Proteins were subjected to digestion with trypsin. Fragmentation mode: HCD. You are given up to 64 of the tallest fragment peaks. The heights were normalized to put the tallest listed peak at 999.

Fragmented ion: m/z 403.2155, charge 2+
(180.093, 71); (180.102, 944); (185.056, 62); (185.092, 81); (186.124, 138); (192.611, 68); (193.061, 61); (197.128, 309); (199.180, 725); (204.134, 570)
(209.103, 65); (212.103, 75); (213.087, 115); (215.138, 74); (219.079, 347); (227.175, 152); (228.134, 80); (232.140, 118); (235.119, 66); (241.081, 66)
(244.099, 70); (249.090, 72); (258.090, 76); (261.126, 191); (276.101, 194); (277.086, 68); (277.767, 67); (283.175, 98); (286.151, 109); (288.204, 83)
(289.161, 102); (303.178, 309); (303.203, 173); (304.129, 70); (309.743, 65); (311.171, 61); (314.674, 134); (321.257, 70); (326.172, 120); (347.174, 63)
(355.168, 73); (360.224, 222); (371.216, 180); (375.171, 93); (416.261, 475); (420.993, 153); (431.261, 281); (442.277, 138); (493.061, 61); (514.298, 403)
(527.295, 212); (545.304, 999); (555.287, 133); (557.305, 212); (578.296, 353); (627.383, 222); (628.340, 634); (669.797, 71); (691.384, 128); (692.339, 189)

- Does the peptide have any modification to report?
  Modified: yes (oxidation on M2).

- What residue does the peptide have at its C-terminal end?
  Arginine (R).

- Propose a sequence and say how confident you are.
  - LM(ox)ELAGR (99%)

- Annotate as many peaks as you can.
  - 545.304: y5
- 628.340: y6-CH4SO
- 416.261: y4
- 303.178: y3
- 197.128: b2-CH4SO
- 527.295: y5-H2O
- 261.126: b2
- 692.339: y6
- 371.216: parent-CH4SO²⁺
- 326.172: b3-CH4SO
- 232.140: y2
- 286.151: y3-NH3
Likely co-fragmented peptide: IIM(ox)AGVGK [z=2] - y2 204.134, b2 227.175, y3 303.203, y4 360.224, y5 431.261, y6 578.296, y7 691.384